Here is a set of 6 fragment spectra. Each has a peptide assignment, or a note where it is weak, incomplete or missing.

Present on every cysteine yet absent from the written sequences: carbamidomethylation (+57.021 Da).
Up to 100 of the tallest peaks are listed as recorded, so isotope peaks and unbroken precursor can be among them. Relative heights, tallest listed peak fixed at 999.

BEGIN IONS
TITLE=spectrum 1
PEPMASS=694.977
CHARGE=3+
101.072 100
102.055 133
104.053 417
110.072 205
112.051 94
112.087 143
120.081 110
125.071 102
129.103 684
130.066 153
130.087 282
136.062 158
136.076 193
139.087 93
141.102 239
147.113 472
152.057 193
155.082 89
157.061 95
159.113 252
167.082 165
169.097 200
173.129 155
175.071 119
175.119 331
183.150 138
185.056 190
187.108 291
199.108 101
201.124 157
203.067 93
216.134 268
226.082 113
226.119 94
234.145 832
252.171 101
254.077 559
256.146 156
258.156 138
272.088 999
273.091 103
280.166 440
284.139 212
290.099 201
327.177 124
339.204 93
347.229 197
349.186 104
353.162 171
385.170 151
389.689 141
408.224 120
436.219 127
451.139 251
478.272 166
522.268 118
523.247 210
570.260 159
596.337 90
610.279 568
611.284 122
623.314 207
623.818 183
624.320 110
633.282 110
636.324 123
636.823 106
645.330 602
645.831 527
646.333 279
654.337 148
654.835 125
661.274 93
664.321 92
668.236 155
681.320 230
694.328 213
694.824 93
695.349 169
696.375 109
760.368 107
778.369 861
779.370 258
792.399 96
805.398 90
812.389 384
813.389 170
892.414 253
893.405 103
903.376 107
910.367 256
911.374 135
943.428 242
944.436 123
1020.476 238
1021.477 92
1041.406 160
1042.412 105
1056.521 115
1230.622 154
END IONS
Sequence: DSSIPWS[+79.9663]PIQNPASSSSSR, probability 0.95
Elemental formula: C84H132N25O35P
Matched intensity: 31%
Peak labels:
| m/z | ion |
|---|---|
| 101.072 | immonium Q |
| 112.087 | immonium R-NH3 |
| 175.071 | a2 |
| 175.119 | y1 |
| 185.056 | b2-H2O |
| 203.067 | b2 |
| 272.088 | b3-H2O |
| 273.091 | b3-H2O isotope |
| 290.099 | b3 |
| 339.204 | PIQ internal |
| 349.186 | y3 |
| 385.170 | b4-H2O |
| 389.689 | y8^2+ |
| 436.219 | y4 |
| 451.139 | PWS[+79.9663] internal |
| 523.247 | y5 |
| 610.279 | y6 |
| 611.284 | y6 isotope |
| 661.274 | PWS[+79.9663]PI internal |
| 681.320 | y7 |
| 760.368 | y8-H2O |
| 778.369 | y8 |
| 779.370 | y8 isotope |
| 892.414 | y9 |
| 893.405 | y9 isotope |
| 1020.476 | y10 |
| 1021.477 | y10 isotope |
| 1230.622 | y12 |

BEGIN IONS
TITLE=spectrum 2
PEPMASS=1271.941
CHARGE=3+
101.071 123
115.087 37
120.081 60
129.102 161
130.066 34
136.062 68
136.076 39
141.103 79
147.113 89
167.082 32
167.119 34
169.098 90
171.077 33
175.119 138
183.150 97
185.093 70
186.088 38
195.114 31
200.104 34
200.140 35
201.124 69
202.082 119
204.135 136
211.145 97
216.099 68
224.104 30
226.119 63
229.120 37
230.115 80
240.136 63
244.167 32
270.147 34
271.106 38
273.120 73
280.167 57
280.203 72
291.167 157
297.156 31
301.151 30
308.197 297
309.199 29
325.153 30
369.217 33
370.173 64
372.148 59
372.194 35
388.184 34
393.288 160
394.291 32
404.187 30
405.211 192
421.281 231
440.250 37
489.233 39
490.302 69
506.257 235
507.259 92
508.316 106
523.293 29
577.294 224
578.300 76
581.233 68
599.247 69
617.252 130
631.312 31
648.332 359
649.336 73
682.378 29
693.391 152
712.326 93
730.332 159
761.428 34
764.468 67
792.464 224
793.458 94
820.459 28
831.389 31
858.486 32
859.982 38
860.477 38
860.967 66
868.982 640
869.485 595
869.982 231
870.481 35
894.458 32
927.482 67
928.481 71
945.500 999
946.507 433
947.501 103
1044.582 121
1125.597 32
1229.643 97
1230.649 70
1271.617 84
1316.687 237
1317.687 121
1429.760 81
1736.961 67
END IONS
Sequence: not identified

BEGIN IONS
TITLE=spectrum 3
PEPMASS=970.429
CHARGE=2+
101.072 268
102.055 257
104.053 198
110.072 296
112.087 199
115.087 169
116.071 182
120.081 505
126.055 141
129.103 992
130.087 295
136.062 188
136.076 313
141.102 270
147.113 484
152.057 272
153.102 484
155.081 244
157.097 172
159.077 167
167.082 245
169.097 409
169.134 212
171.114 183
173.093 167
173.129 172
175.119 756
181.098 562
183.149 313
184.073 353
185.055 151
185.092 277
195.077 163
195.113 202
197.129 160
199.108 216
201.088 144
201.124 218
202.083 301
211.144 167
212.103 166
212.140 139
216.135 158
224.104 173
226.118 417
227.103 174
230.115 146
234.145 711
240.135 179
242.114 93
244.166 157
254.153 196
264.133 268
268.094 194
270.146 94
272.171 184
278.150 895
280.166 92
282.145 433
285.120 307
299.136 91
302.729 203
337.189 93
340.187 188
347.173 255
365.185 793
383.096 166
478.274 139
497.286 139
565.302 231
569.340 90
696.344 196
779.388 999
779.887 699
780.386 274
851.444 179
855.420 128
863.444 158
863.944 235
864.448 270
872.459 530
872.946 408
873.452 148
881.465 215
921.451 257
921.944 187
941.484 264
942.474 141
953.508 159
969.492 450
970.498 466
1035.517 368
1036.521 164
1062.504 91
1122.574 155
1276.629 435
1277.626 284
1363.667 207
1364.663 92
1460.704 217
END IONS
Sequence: SNT[+79.9663]PPSPGSPLEMSIMSK, probability 0.90; or S[+79.9663]NTPPSPGSPLEMSIMSK, probability 0.05
Localization is not certain.
Elemental formula: C78H131N20O31PS2
Matched intensity: 41%
Peak labels for the first candidate:
| m/z | ion |
|---|---|
| 102.055 | immonium E |
| 104.053 | immonium M |
| 129.103 | y1-H2O |
| 130.087 | y1-NH3 |
| 147.113 | y1 |
| 184.073 | b2-H2O |
| 185.055 | b2-NH3 |
| 202.083 | b2 |
| 216.135 | y2-H2O |
| 224.104 | SPG-H2O internal |
| 234.145 | y2 |
| 242.114 | SPG internal |
| 264.133 | PPS-H2O internal |
| 282.145 | PPS internal |
| 285.120 | b3-H3PO4 |
| 340.187 | PLE internal |
| 347.173 | y3-H2O |
| 365.185 | y3 |
| 383.096 | b3 |
| 478.274 | y4 |
| 565.302 | y5 |
| 696.344 | y6 |
| 779.388 | y15^2+ |
| 779.887 | y15^2+ isotope |
| 780.386 | y15^2+ 2nd isotope |
| 921.451 | parent-H3PO4^2+ |
| 921.944 | parent-H3PO4^2+ isotope |
| 1035.517 | y9 |
| 1036.521 | y9 isotope |
| 1276.629 | y12 |
| 1277.626 | y12 isotope |
| 1363.667 | y13 |
| 1364.663 | y13 isotope |
| 1460.704 | y14 |

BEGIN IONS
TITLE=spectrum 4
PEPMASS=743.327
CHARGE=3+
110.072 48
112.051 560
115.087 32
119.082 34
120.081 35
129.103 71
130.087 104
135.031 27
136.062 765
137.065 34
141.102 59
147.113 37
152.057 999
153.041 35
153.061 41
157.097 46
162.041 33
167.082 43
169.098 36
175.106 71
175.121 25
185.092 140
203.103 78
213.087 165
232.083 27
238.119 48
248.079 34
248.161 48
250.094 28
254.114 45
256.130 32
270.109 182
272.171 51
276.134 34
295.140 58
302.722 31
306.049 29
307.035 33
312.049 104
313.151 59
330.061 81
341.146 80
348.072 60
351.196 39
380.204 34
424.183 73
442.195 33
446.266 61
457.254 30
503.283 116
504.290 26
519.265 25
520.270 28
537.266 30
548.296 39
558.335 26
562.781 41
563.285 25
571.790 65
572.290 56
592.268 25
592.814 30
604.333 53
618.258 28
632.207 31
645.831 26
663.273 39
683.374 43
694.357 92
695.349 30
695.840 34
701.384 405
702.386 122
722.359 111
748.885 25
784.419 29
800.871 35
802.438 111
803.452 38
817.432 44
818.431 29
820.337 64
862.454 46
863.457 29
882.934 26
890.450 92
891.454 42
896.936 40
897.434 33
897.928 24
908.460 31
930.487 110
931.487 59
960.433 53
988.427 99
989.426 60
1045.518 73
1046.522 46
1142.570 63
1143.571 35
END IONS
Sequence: TTAS[+79.9663]PRGS[+79.9663]PAPDGATPTGPTTK, probability 0.90; or TT[+79.9663]ASPRGS[+79.9663]PAPDGATPTGPTTK, probability 0.05
Localization is not certain.
Elemental formula: C86H144N26O39P2
Matched intensity: 35%
Peak labels for the first candidate:
| m/z | ion |
|---|---|
| 129.103 | y1-H2O |
| 130.087 | y1-NH3 |
| 147.113 | y1 |
| 175.106 | y3^2+ |
| 185.092 | b2-H2O |
| 203.103 | b2 |
| 248.161 | y2 |
| 256.130 | b3-H2O |
| 270.109 | PDG internal |
| 341.146 | APDG internal |
| 351.196 | y7^2+ |
| 442.195 | PDGAT internal |
| 446.266 | y4 |
| 503.283 | y5 |
| 504.290 | y5 isotope |
| 562.781 | y12-H2O^2+ |
| 563.285 | y12-H2O^2+ isotope |
| 571.790 | y12^2+ |
| 572.290 | y12^2+ isotope |
| 604.333 | y6 |
| 683.374 | y7-H2O |
| 701.384 | y7 |
| 702.386 | y7 isotope |
| 784.419 | y8-H2O |
| 802.438 | y8 |
| 803.452 | y8 isotope |
| 820.337 | b8-H3PO4 |
| 930.487 | y10 |
| 931.487 | y10 isotope |
| 988.427 | b10-H3PO4 |
| 989.426 | b10-H3PO4 isotope |
| 1045.518 | y11 |
| 1046.522 | y11 isotope |
| 1142.570 | y12 |
| 1143.571 | y12 isotope |

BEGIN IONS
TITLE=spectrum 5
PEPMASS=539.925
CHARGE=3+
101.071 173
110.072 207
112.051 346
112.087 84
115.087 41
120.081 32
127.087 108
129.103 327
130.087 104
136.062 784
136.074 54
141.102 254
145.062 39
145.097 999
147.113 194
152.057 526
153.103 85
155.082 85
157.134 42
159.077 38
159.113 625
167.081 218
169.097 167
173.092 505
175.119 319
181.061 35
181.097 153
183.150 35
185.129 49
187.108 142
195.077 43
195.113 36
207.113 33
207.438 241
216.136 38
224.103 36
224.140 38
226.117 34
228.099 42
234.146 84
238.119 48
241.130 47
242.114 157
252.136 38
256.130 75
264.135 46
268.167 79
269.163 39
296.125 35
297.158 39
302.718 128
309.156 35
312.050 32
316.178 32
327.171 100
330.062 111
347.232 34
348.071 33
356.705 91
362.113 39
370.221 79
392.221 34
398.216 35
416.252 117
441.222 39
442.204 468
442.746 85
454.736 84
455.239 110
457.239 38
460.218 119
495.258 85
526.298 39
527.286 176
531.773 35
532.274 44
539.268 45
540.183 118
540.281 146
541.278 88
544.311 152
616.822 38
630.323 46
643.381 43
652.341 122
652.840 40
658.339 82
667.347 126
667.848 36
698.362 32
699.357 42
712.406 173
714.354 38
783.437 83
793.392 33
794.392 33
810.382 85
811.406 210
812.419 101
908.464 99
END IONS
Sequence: not identified

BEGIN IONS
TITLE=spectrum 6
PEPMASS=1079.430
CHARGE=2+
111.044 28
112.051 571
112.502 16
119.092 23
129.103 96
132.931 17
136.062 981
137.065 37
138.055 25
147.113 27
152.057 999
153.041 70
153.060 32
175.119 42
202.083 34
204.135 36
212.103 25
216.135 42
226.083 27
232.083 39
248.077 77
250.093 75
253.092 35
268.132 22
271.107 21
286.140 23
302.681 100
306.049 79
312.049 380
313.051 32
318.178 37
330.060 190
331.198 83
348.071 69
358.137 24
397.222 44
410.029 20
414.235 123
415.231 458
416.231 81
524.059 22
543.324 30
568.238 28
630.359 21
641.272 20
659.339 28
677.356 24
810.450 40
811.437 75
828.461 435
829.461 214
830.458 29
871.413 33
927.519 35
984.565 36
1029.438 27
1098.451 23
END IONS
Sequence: no confident match

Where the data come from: Species of origin: Neurospora crassa. Which instrument? Q Exactive.